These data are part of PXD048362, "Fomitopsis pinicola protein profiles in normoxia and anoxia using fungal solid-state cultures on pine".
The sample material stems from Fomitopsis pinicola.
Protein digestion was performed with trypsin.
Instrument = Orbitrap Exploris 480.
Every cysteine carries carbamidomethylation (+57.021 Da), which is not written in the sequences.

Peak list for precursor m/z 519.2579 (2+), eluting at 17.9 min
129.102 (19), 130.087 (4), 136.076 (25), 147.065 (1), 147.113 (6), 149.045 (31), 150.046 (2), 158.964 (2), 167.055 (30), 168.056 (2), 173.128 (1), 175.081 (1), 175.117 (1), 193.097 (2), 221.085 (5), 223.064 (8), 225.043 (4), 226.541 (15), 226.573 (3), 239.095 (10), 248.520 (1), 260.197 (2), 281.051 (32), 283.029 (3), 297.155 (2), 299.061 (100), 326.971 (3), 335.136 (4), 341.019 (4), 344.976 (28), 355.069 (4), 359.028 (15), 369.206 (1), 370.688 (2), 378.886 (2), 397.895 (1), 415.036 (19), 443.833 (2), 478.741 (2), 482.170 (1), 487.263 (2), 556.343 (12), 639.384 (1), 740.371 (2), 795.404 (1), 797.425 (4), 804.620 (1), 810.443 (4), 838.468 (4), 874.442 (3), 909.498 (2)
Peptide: YGNM[+15.9949]PAQLK (0.90)
Calculated mass: 1036.5012 Da | Precursor error: +0.1 ppm | Share of listed intensity explained: 19% | Bond coverage: 5 of 8 | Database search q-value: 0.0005 | Neutral mass: 1036.501 Da | Order not shown by the fragments: G2-N3, P5-Q7
Marked peaks:
136.08 → Y immonium
129.10 → y1-18
556.34 → y5
147.11 → y1
335.14 → b3
130.09 → y1-17
810.44 → y8-64
874.44 → y8
193.10 → a2
260.20 → y2
639.38 → y6-64
482.17 → b4